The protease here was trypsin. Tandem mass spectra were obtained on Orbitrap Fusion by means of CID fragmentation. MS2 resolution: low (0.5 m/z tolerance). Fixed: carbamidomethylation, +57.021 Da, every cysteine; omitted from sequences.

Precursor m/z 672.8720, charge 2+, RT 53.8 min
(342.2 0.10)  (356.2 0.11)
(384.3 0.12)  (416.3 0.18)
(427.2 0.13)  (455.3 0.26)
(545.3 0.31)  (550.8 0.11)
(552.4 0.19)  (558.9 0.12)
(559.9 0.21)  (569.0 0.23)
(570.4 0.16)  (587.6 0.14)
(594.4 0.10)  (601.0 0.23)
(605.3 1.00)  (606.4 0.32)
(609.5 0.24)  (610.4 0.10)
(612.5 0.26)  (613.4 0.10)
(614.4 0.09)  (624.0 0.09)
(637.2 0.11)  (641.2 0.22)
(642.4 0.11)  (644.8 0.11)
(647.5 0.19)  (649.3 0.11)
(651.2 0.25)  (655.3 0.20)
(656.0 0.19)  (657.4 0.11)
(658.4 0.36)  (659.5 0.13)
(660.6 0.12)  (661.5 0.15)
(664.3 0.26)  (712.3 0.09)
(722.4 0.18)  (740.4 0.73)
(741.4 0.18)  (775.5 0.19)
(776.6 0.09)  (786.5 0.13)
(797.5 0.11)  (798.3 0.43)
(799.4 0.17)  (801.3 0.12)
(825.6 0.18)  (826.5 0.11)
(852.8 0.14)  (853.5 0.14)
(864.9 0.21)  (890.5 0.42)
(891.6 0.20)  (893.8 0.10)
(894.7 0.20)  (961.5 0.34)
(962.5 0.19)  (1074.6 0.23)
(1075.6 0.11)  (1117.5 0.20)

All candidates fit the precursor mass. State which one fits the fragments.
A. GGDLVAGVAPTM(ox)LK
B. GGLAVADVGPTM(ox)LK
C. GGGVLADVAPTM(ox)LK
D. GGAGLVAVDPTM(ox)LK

Candidate C, GGGVLADVAPTM(ox)LK. Matching b and y ions: 6 for A, 5 for B, 11 for C and 6 for D.

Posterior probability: 0.99
Fragment assignments:
a5 356.2
b5 384.3
a6 427.2
b6 455.3
b7-H2O 552.4
b7 570.4
y5 605.3
y5 iso1 606.4
b9-H2O 722.4
b9 740.4
b9 iso1 741.4
y7 775.5
y7 iso1 776.6
y8 890.5
y8 iso1 891.6
y9 961.5
y9 iso1 962.5
y10 1074.6
y10 iso1 1075.6